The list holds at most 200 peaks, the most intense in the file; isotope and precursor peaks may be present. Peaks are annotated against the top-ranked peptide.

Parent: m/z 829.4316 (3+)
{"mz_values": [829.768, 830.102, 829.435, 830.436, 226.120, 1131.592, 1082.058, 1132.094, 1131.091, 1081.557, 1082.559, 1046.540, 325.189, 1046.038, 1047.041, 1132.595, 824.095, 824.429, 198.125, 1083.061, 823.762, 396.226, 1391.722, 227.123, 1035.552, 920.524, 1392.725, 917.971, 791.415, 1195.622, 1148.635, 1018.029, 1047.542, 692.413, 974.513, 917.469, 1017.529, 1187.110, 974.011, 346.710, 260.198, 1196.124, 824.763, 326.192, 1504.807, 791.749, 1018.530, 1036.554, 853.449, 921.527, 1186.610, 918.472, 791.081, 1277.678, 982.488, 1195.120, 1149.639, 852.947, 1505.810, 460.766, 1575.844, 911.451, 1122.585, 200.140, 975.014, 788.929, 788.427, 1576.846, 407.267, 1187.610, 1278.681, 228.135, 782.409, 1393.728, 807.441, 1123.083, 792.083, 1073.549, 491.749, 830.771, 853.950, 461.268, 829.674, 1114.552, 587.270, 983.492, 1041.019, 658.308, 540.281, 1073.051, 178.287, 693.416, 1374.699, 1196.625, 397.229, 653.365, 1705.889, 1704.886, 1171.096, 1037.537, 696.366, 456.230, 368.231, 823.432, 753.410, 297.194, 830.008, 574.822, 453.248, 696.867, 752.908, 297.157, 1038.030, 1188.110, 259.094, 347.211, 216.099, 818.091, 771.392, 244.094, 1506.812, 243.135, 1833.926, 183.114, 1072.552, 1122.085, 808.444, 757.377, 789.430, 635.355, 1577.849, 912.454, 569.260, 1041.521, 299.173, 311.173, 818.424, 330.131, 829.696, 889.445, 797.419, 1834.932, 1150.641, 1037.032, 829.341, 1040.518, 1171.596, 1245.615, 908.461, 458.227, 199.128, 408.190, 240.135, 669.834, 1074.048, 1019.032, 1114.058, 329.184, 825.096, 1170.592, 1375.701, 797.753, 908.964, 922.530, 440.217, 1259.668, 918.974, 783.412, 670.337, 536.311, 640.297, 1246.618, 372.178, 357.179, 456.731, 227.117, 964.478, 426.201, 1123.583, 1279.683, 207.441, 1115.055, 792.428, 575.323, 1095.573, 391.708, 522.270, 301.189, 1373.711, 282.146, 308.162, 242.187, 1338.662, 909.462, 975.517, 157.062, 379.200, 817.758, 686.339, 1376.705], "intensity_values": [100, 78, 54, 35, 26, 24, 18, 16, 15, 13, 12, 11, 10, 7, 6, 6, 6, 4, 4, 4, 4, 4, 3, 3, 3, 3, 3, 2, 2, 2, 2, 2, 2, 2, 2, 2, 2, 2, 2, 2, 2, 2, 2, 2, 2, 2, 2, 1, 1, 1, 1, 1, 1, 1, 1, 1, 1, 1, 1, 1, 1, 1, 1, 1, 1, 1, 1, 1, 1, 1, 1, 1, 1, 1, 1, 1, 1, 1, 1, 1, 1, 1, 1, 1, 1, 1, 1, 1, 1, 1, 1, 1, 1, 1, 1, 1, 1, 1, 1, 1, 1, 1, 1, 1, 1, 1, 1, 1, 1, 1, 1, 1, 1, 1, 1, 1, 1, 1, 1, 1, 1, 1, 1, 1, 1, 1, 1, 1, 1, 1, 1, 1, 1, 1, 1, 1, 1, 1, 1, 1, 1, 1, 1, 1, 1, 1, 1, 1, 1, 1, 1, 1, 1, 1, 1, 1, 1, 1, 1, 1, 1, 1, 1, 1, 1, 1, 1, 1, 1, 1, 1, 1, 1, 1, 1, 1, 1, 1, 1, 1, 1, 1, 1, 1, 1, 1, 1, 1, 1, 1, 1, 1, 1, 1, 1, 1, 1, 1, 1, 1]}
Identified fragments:
  260.20 y2 +LK
  407.27 y3 +F
  536.31 y4 +E
  692.41 y5 +R
  346.71 y5++
  807.44 y6 +D
  920.52 y7 +L
  460.77 y7++
  1035.55 y8 +D
  1148.64 y9 +L
  574.82 y9++
  1277.68 y10 +E
  1391.72 y11 +N
  696.37 y11++
  1504.81 y12 +L
  752.91 y12++
  1575.84 y13 +A
  788.43 y13++
  1704.89 y14 +E
  852.95 y14++
  1833.93 y15 +E
  917.47 y15++
  974.01 y16++ +L
  1017.53 y17++ +S
  1046.04 y18++ +G
  1081.56 y19++ +A
  1131.09 y20++ +V
  1195.12 y21++ +Q
  226.12 b2 +PQ
  325.19 b3 +V
  396.23 b4 +A
  453.25 b5 +G
  540.28 b6 +S
  653.37 b7 +L
  782.41 b8 +E
  911.45 b9 +E
  982.49 b10 +A
  1095.57 b11 +L
  1338.66 b13 +NE
  1040.52 b19++
  1114.06 b20++ +F
  1170.59 b21++ +L
  242.19 y2-H2O
  1259.67 y10-H2O
  1373.71 y11-H2O
  1374.70 y11-NH3
  908.46 y15-H2O++
  1037.03 y18-H2O++
  1072.55 y19-H2O++
  1122.09 y20-H2O++
  1122.59 y20-NH3++
  1186.61 y21-NH3++
  308.16 b3-NH3
  379.20 b4-NH3
  522.27 b6-H2O
  635.36 b7-H2O
  964.48 b10-H2O
  198.13 a2
  297.19 a3
  368.23 a4
  823.43 prec-H2O+++
  823.76 prec-NH3+++
  829.44 prec+++
  200.14 int(QV-CO)
  216.10 int(AGS)
  228.14 int(QV)
  243.14 int(LE)
  244.09 int(NE)
  259.09 int(EE)
  299.17 int(QVA)
  329.18 int(AGSL)
  330.13 int(EEA)
  357.18 int(LNE)
  372.18 int(LEE)
  199.13 a2 iso1
  227.12 b2 iso1
  326.19 b3 iso1
  347.21 y5++ iso1
  397.23 b4 iso1
  461.27 y7++ iso1
  575.32 y9++ iso1
  693.42 y5 iso1
  696.87 y11++ iso1
  753.41 y12++ iso1
  783.41 b8 iso1
  788.93 y13++ iso1
  789.43 y13++ iso2
  808.44 y6 iso1
  824.10 prec-NH3+++ iso1
  824.43 prec-NH3+++ iso2
  824.76 prec-NH3+++ iso3
  829.77 prec+++ iso1
  830.10 prec+++ iso2
  830.44 prec+++ iso3
  853.45 y14++ iso1
  853.95 y14++ iso2
  908.96 y15-H2O++ iso1
  909.46 y15-H2O++ iso2
  912.45 b9 iso1
  917.97 y15++ iso1
  918.47 y15++ iso2
  918.97 y15++ iso3
  921.53 y7 iso1
  922.53 y7 iso2
  974.51 y16++ iso1
  975.01 y16++ iso2
  975.52 y16++ iso3
  983.49 b10 iso1
  1018.03 y17++ iso1
  1018.53 y17++ iso2
  1019.03 y17++ iso3
  1036.55 y8 iso1
  1037.54 y18-H2O++ iso1
  1038.03 y18-H2O++ iso2
  1041.02 b19++ iso1
  1041.52 b19++ iso2
  1046.54 y18++ iso1
  1047.04 y18++ iso2
  1047.54 y18++ iso3
  1073.05 y19-H2O++ iso1
  1073.55 y19-H2O++ iso2
  1074.05 y19-H2O++ iso3
  1082.06 y19++ iso1
  1082.56 y19++ iso2
  1083.06 y19++ iso3
  1114.55 b20++ iso1
  1115.06 b20++ iso2
  1123.08 y20-NH3++ iso1
  1123.58 y20-NH3++ iso2
  1131.59 y20++ iso1
  1132.09 y20++ iso2
  1132.60 y20++ iso3
  1149.64 y9 iso1
  1150.64 y9 iso2
  1171.10 b21++ iso1
  1171.60 b21++ iso2
  1187.11 y21-NH3++ iso1
  1187.61 y21-NH3++ iso2
  1188.11 y21-NH3++ iso3
  1195.62 y21++ iso1
  1196.12 y21++ iso2
  1196.63 y21++ iso3
  1278.68 y10 iso1
  1279.68 y10 iso2
  1375.70 y11-NH3 iso1
  1376.71 y11-NH3 iso2
  1392.73 y11 iso1
  1393.73 y11 iso2
  1505.81 y12 iso1
  1506.81 y12 iso2
  1576.85 y13 iso1
  1577.85 y13 iso2
  1705.89 y14 iso1
  1834.93 y15 iso1
Best hit: PQVAGSLEEALNELDLDREFLK, high, 99%
PTMs: none | Calculated monoisotopic mass: 2485.2700 Da | Backbone bonds with an ion: 21 of 21 | From protein: Glutamine synthetase (glnA, P0A9C7) | Neutral mass: 2485.273 Da | Cleavage: one end was not made by the enzyme | Stretches of unproven order: none

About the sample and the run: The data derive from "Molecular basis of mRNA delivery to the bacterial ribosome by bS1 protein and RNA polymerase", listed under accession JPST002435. The biological source of the sample is Escherichia coli. The digest was prepared with trypsin. Acquisition: HCD on Orbitrap Fusion Lumos.